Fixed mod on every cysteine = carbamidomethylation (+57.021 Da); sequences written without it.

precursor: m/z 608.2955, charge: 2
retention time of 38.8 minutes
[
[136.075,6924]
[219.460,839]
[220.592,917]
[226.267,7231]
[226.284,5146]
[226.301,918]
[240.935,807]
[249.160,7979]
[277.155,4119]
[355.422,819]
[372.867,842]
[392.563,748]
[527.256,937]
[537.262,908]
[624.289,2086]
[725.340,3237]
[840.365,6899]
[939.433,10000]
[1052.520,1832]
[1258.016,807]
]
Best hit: YLVDTSSSSTR
Probability: 99%
Other candidates: none
Theoretical neutral mass: 1214.5779 Da | Intensity explained: 69% | Backbone bonds with an ion: 6 of 10 | Protein: Chlorophyll a-b binding protein, chloroplastic (CHLRE_10g454734v5, A0A2K3DBG0) | Location: 497-507 | Protein's organism: Chlamydomonas reinhardtii
Marked peaks:
537.262  y5
624.289  y6
725.340  y7
840.365  y8
939.433  y9
1052.520  y10
277.155  b2
249.160  a2
136.075  imm. Y

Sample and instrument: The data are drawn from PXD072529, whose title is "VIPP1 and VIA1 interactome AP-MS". Species listed for the study: Synechocystis sp. PCC 6803 and Chlamydomonas reinhardtii. Sample conditions: extract: co-immunoprecipitation eluate, in-gel trypsin digest. Proteins were digested with trypsin. Tandem mass spectra were obtained by HCD.